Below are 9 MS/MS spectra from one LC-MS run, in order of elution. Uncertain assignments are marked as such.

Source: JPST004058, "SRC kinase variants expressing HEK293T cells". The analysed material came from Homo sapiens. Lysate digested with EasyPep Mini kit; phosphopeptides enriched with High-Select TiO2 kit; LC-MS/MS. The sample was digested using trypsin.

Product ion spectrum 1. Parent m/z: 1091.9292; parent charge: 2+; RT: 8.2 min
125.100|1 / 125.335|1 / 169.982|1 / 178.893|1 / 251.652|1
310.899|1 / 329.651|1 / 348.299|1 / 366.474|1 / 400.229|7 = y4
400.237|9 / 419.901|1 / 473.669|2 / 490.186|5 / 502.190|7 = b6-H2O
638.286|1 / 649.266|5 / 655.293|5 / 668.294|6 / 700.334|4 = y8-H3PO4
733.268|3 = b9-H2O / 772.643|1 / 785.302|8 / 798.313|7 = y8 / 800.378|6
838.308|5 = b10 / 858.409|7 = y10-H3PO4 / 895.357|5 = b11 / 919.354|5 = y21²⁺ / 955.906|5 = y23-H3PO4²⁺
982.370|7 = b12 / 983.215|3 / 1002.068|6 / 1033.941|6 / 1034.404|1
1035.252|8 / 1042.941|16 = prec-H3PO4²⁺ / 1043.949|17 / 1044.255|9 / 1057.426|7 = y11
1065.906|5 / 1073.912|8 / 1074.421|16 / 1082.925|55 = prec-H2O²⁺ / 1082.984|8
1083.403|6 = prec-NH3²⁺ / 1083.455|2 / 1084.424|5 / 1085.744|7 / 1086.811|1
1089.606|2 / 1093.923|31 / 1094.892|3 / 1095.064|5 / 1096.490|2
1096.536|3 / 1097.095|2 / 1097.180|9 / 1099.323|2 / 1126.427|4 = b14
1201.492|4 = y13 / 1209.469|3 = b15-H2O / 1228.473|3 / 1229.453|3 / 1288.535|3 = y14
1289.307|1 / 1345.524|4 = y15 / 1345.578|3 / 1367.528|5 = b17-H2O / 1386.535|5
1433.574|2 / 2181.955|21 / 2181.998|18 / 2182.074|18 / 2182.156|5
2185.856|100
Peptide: SSGNSSSSGSGSGSTSAGSSS[Phospho]PGAR
Assignment confidence: more likely than not
Could also be: SSGNSSSSGSGSGSTSAGSS[Phospho]SPGAR, less likely; SSGNSSSSGSGSGSTSAGS[Phospho]SSPGAR, less likely
Same sequence; the site is what is uncertain.
Protein: Aspartyl/asparaginyl beta-hydroxylase (ASPH, Q12797)

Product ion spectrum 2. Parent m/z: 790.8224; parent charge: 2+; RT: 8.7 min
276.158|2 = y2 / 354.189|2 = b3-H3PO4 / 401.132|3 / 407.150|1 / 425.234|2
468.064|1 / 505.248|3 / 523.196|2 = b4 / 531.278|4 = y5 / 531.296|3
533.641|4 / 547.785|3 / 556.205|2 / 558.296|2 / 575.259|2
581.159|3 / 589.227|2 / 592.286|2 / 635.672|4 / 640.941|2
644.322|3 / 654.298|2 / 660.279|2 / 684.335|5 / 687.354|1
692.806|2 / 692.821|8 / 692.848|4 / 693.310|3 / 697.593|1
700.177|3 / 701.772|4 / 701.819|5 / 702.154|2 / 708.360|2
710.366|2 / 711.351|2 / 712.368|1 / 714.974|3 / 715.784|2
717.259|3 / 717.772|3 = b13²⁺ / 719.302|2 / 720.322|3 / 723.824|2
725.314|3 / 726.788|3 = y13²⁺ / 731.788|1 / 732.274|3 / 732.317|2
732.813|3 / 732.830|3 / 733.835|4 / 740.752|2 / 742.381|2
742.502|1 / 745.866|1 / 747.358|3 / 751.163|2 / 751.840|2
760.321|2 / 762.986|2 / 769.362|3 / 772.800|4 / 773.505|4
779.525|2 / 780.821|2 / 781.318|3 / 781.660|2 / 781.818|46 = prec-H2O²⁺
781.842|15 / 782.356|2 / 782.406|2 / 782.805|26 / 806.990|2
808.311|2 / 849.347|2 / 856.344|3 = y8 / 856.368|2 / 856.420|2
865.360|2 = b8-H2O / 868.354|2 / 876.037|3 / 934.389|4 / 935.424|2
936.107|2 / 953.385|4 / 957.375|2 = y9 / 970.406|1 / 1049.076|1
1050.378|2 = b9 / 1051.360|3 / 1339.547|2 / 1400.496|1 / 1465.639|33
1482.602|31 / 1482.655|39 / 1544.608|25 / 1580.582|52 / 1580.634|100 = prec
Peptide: QRS[Phospho]ATTTGS[Phospho]PGTEK
Assignment confidence: about even
Could also be: QRS[Phospho]ATTT[Phospho]GSPGTEK, less likely; QRSAT[Phospho]TTGS[Phospho]PGTEK, less likely
Same sequence; the site is what is uncertain.

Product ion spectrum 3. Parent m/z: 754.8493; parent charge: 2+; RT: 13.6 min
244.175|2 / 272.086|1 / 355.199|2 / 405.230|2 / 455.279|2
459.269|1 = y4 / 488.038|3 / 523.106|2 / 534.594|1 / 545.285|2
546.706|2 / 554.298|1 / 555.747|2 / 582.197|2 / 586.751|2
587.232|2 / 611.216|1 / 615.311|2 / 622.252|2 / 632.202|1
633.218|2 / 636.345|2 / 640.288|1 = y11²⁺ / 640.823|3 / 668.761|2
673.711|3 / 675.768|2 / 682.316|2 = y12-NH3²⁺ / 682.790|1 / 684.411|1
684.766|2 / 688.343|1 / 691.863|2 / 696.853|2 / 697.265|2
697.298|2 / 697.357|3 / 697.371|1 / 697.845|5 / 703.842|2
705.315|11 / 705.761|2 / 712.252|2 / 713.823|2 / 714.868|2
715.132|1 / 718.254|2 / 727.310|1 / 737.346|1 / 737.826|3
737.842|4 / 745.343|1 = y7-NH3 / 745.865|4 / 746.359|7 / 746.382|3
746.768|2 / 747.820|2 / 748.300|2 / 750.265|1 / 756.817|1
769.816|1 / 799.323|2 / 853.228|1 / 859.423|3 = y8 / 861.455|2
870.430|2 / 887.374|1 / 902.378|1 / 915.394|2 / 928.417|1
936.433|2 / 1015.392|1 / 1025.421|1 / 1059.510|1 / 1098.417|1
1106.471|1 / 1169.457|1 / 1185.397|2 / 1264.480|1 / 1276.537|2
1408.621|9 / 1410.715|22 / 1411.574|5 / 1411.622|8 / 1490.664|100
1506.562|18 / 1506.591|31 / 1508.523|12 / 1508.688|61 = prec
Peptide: QTPRS[Phospho]PDSTANVR
Assignment confidence: more likely than not
Could also be: QTPRSPDS[Phospho]TANVR, less likely; QT[Phospho]PRSPDSTANVR, less likely
Same sequence; the site is what is uncertain.

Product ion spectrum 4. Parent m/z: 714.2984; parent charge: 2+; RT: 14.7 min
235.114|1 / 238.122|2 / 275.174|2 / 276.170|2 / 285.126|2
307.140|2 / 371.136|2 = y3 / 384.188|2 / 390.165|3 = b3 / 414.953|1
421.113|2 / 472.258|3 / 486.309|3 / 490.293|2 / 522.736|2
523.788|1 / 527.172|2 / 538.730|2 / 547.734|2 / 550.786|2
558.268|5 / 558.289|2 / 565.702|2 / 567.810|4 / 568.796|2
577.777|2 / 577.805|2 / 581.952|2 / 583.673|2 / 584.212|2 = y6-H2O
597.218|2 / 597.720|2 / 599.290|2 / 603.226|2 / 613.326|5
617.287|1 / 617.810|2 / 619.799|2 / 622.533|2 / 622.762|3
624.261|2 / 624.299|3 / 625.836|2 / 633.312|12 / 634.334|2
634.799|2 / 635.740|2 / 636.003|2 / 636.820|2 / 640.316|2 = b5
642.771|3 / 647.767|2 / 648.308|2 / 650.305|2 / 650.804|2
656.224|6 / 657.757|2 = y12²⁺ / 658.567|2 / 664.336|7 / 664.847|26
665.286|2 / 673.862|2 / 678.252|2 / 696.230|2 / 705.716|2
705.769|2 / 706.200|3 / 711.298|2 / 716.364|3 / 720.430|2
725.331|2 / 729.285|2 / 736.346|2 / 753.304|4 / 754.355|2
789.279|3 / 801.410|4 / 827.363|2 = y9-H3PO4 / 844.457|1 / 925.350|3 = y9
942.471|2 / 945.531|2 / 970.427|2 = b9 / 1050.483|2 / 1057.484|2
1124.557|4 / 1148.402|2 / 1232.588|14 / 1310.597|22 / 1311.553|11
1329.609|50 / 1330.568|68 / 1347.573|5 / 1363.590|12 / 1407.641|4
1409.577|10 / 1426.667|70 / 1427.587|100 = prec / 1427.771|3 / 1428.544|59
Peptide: LM[Oxidation]ELHGEGSSS[Phospho]GK
Assignment confidence: more likely than not
Could also be: LM[Oxidation]ELHGEGSS[Phospho]SGK, less likely
Same sequence; the site is what is uncertain.
Protein: Small ribosomal subunit protein eS1 (RPS3A, P61247)

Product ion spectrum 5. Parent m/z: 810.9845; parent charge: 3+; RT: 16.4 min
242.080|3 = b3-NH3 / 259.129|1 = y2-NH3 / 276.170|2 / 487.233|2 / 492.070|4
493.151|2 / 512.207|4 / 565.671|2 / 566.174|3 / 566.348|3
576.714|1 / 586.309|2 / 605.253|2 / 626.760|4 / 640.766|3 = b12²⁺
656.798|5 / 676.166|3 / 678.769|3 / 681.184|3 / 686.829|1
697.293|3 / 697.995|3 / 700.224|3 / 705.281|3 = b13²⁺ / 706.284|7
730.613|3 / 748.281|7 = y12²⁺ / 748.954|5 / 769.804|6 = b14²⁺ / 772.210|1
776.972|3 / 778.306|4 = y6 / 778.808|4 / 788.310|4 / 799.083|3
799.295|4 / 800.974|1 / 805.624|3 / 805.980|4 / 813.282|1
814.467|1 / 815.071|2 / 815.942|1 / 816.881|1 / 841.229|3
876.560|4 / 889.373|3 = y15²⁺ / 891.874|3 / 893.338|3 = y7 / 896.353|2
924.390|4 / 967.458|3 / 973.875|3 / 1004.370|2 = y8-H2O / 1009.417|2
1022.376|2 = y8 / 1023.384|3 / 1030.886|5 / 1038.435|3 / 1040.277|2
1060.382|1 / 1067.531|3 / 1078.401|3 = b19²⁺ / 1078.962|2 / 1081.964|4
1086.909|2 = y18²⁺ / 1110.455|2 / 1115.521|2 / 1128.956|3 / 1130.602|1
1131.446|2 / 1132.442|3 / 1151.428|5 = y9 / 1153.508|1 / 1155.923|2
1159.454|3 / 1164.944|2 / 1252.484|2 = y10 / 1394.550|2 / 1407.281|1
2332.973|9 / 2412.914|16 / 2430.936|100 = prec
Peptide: NGSLDS[Phospho]PGKQDTEEDEEEDEK
Assignment confidence: highly likely
Could also be: -
Matched intensity: 43% | Backbone bonds with an ion: 9 of 20 | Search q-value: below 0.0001 | Protein: Nuclear migration protein nudC (NUDC, Q9Y266)

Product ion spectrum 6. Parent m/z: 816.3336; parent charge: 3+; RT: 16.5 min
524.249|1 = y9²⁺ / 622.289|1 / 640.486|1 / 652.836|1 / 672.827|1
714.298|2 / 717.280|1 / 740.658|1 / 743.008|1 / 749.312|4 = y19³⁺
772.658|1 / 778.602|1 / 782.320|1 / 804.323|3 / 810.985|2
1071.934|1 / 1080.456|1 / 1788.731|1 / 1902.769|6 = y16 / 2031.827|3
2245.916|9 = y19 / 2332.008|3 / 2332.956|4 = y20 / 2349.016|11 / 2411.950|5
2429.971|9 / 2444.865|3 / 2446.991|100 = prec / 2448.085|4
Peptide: NSSQQDNSSRES[Phospho]PSLEDEETK
Assignment confidence: less likely
Could also be: NSSQQDNSS[Phospho]RESPSLEDEETK, less likely; NSSQQDNS[Phospho]SRESPSLEDEETK, less likely
Same sequence; the site is what is uncertain.

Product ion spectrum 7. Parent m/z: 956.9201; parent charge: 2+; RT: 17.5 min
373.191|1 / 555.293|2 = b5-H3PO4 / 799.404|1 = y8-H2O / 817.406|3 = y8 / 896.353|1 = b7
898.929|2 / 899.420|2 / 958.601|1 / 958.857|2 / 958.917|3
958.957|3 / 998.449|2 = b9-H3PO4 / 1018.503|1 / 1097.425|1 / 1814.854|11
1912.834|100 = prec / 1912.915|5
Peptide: RSELS[Phospho]QDAEPAGSQETK
Assignment confidence: about even
Could also be: RS[Phospho]ELSQDAEPAGSQETK, less likely
Same sequence; the site is what is uncertain.

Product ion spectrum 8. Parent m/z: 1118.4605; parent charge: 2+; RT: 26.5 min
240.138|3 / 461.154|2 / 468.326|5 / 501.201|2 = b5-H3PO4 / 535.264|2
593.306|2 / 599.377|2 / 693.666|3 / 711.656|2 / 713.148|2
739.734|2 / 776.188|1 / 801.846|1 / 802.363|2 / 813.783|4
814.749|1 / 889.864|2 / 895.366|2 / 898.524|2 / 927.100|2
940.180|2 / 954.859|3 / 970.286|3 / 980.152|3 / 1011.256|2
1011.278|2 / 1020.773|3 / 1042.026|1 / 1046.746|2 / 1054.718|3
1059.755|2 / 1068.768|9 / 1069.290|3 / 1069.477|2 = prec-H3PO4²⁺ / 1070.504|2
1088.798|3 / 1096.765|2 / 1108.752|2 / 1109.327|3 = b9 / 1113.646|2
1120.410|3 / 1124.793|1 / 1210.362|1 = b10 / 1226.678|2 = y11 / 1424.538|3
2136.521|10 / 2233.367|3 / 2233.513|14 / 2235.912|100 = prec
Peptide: S[Phospho]QSESS[Phospho]DEVTELDLSHGKK
Assignment confidence: less likely
Could also be: S[Phospho]QSESSDEVTELDLS[Phospho]HGKK, less likely; S[Phospho]QSES[Phospho]SDEVTELDLSHGKK, less likely
Same sequence; the site is what is uncertain.

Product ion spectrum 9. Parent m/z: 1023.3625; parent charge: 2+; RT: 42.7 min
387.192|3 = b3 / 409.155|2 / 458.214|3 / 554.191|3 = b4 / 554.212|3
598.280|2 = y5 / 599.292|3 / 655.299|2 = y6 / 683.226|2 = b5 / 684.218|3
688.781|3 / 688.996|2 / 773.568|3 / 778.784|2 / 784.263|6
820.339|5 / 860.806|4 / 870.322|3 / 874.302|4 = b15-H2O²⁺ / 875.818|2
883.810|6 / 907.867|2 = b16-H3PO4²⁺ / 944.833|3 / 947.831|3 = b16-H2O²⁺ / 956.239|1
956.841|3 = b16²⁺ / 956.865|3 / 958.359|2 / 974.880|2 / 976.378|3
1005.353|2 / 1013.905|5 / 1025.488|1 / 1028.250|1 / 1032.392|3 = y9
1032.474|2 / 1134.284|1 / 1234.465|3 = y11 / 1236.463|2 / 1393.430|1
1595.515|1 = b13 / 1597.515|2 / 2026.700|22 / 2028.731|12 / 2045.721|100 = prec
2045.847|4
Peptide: KEES[Phospho]EESDDDM[Oxidation]GFGLFD
Assignment confidence: highly likely
Could also be: -
Matched intensity: 52% | Backbone bonds with an ion: 9 of 16 | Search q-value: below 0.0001